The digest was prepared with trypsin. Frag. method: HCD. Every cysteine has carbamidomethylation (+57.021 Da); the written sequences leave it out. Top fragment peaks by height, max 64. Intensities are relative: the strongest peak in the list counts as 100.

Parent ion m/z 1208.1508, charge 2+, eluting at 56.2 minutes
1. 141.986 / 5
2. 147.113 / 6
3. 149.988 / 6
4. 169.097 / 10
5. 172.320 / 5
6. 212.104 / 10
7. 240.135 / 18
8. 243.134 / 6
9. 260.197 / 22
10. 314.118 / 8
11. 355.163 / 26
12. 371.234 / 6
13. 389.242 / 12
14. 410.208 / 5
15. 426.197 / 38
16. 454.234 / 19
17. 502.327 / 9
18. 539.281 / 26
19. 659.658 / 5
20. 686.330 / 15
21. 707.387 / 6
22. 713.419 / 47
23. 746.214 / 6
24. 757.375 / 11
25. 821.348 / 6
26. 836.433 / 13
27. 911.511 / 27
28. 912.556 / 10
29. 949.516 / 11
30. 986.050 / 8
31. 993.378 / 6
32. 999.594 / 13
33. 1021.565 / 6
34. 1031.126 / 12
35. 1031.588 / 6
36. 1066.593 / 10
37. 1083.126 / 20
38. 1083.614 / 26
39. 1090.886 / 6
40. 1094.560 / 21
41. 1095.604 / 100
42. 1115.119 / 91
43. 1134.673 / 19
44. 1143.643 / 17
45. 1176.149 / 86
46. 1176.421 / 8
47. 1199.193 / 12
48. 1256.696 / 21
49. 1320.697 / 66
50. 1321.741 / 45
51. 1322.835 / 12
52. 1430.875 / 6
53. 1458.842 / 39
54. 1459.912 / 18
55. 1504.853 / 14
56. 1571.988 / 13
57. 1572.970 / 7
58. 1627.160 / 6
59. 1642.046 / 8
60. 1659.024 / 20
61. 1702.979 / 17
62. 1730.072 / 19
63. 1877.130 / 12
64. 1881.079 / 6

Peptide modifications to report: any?
Yes. Modification entry: oxidation on M7.

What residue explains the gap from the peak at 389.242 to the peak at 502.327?
The step is 113.085; leucine or isoleucine (L/I) has residue mass 113.084 and matches it.

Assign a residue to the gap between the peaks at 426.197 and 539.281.
The gap amounts to 113.084; the matching residue is leucine or isoleucine (L/I) at residue mass 113.084.

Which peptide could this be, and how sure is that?
ADPAALM[Oxidation]ASLHLLPSPTPNLEIK, almost certain, 99%

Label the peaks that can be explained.
  147.11 y1+
  169.10 int PA
  212.10 int PN
  240.14 int PAA
  243.13 int LE
  260.20 y2+
  355.16 b4+
  371.23 y3-H2O+
  389.24 y3+
  426.20 b5+
  502.33 y4+
  539.28 b6+
  713.42 y6+
  911.51 y8+
  1066.59 y20++
  1083.13 y21-CH4SO++
  1095.60 y10+
  1115.12 y21++
  1176.15 precursor-CH4SO++
  1256.70 b13-CH4SO+
  1320.70 b13+
  1458.84 y13+

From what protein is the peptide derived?
Retinal dehydrogenase 2 (ALDH1A2, O94788), residues 14 to 36.

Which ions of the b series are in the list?
b4, b5, b6 and b13.

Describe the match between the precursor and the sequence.
The theoretical value, m/z 1208.1512, yields a relative error of -0.4 ppm.

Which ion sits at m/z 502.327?
The annotation at m/z 502.327 is y4+, which stands for the last 4 residues (LEIK), charge 1+.